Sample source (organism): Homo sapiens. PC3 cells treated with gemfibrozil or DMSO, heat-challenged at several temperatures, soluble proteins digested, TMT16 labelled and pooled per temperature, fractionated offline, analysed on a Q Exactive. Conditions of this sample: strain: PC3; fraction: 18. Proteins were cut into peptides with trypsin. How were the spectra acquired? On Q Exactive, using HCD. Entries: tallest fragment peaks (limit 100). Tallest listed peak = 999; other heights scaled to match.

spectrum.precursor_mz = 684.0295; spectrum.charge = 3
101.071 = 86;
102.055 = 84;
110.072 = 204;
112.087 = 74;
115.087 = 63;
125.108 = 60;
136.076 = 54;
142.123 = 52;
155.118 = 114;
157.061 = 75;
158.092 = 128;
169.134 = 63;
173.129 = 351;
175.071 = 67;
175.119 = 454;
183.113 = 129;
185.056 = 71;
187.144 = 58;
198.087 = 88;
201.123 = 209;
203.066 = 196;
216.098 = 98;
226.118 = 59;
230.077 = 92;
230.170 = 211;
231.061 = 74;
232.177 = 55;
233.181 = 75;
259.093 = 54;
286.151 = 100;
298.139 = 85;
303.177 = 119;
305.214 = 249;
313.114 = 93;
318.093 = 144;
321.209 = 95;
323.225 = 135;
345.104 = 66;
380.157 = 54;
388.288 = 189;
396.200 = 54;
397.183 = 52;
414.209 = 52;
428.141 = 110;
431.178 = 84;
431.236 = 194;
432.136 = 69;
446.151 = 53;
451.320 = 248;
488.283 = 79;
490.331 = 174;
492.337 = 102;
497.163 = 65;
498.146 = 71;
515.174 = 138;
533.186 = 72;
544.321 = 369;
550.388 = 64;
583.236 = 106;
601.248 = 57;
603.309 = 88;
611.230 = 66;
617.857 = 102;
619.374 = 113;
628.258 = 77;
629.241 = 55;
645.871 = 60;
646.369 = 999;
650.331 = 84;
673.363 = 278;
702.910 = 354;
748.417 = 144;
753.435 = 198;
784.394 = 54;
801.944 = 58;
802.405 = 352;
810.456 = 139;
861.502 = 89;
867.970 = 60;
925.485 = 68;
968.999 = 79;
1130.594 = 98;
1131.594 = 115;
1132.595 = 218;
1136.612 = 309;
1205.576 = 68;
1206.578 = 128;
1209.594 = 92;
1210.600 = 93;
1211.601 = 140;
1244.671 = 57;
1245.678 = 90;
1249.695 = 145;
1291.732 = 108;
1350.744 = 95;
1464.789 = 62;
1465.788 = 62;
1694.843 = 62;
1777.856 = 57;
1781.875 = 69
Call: LSDDNTIGK[+304.2071]EEIQQR [near certain]
Mods: a TMTpro tag on K9 | Theoretical neutral mass: 2049.0663 Da | Precursor error: +0.2 ppm | Intensity explained: 58% | Bond coverage: 14 of 14 | Protein: Spectrin alpha chain, non-erythrocytic 1 (SPTAN1, Q13813) | Location: 1830-1844 | Protein's organism: Homo sapiens | Measured neutral mass: 2049.067 Da
Assignments:
101.071 → Imm-Q
102.055 → Imm-E
112.087 → Imm-R-NH3
158.092 → y1-NH3
173.129 → a2
175.071 → internal SD-CO
175.119 → y1
183.113 → b2-H2O
185.056 → internal SD-H2O
198.087 → internal NT-H2O
201.123 → b2
203.066 → internal SD
216.098 → internal NT
230.077 → internal DN
231.061 → internal DD
259.093 → internal EE
286.151 → y2-NH3
298.139 → b3-H2O
303.177 → y2
305.214 → intact tag
318.093 → internal SDD
345.104 → internal DDN
414.209 → y3-NH3
431.178 → b4
431.236 → y3
432.136 → internal SDDN
446.151 → internal DDNT
490.331 → internal GK[+304.2071]
544.321 → y4
617.857 → y7(2+)
619.374 → internal GK[+304.2071]E
628.258 → b6-H2O
629.241 → b6-NH3
646.369 → y8(2+)
673.363 → y5
702.910 → y9(2+)
748.417 → internal GK[+304.2071]EE
753.435 → y10(2+)
784.394 → y6-H2O
801.944 → y11-NH3(2+)
802.405 → y6
810.456 → y11(2+)
867.970 → y12(2+)
925.485 → y13(2+)
968.999 → y14(2+)
1291.732 → y8